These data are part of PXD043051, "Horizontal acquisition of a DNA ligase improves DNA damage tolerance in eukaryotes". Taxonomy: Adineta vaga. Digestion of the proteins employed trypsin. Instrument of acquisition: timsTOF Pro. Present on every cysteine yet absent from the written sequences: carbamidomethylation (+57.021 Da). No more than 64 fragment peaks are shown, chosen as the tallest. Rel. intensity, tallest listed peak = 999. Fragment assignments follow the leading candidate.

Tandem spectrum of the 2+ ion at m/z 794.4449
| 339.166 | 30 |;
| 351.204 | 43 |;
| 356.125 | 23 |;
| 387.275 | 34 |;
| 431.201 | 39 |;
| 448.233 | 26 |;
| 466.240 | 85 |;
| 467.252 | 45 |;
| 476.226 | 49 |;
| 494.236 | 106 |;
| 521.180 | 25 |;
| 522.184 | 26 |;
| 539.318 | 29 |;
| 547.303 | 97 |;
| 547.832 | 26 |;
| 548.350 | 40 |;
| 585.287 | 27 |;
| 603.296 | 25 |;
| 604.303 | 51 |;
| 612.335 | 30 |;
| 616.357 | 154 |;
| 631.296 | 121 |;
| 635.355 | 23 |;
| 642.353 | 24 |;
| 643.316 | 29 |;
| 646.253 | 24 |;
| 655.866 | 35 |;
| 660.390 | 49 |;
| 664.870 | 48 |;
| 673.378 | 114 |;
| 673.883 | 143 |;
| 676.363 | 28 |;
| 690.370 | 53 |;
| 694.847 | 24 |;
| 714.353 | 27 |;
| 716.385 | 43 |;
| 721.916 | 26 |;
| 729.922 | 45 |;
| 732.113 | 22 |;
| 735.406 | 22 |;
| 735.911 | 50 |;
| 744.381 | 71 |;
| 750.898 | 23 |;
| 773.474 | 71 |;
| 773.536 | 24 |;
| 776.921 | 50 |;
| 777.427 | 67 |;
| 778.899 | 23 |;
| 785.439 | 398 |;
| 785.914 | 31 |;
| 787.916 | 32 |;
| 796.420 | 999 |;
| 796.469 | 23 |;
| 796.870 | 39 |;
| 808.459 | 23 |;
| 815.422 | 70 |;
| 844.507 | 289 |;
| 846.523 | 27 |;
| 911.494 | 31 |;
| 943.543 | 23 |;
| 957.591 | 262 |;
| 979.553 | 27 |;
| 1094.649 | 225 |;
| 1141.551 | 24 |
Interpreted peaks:
* 387.275 = y3
* 547.303 = y4
* 660.390 = y5
* 773.474 = y6
* 844.507 = y7
* 957.591 = y8
* 1094.649 = y9
* 547.832 = y9++
* 616.357 = y10++
* 673.378 = y11++
* 729.922 = y12++
* 494.236 = b4
* 631.296 = b5
* 744.381 = b6
* 815.422 = b7
* 539.318 = y9-NH3++
* 664.870 = y11-NH3++
* 339.166 = b3-H2O
* 476.226 = b4-H2O
* 466.240 = a4
* 716.385 = a6
* 785.439 = precursor-H2O++
* 673.883 = y11++ isotope
Assignment: EINHHLALICVLR 0.99
Chemical formula: C70H118N22O18S; Bond coverage: 10 of 12; Order not shown by the fragments: V11-R13